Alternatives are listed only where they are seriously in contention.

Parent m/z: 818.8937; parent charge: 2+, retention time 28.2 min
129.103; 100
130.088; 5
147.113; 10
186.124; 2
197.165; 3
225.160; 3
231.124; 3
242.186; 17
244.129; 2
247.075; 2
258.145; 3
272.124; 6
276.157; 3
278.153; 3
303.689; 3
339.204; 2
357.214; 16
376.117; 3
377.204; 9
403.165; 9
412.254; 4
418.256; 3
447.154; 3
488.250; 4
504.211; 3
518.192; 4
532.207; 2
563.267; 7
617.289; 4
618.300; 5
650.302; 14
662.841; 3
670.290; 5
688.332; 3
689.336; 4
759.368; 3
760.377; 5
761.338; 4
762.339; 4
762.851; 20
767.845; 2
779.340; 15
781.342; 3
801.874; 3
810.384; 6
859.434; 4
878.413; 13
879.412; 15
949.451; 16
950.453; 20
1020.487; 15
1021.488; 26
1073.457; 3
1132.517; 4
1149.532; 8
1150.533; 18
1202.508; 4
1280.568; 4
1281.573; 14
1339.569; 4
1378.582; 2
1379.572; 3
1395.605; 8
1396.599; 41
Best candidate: LKDMEAAVESGETEK (prob. 0.99)
PTMs: none
Chemical formula: C67H113N17O28S
Calculated mass: 1635.7662 Da
Share of listed intensity explained: 61%
Protein match: Small ribosomal subunit protein uS2 (rpsB, A0A0A5M4J9)
Observed mass: 1635.773 Da
Stretches of unproven order: G11-E12
Peaks accounted for: 147.113 -> y1, 276.157 -> y2, 377.204 -> y3, 563.267 -> y5, 650.302 -> y6, 779.340 -> y7, 878.413 -> y8, 949.451 -> y9, 1020.487 -> y10, 1149.532 -> y11, 1280.568 -> y12, 1395.605 -> y13, 762.339 -> y14^2, 242.186 -> b2, 357.214 -> b3, 488.250 -> b4, 617.289 -> b5, 688.332 -> b6, 759.368 -> b7, 129.103 -> y1-H2O, 130.088 -> y1-NH3, 258.145 -> y2-H2O, 761.338 -> y7-H2O, 1132.517 -> y11-NH3, 1378.582 -> y13-NH3, 225.160 -> b2-NH3, 339.204 -> b3-H2O, 810.384 -> prec-NH3^2, 272.124 -> int. EAA, 376.117 -> int. DME, 403.165 -> int. MEAA, 447.154 -> int. DMEA, 504.211 -> int. KDME, 879.412 -> y8 iso1

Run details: organism=Burkholderia sp. H5.7(2011). Digestion of the proteins employed trypsin. The mass spectrometer used for acquisition was Q Exactive.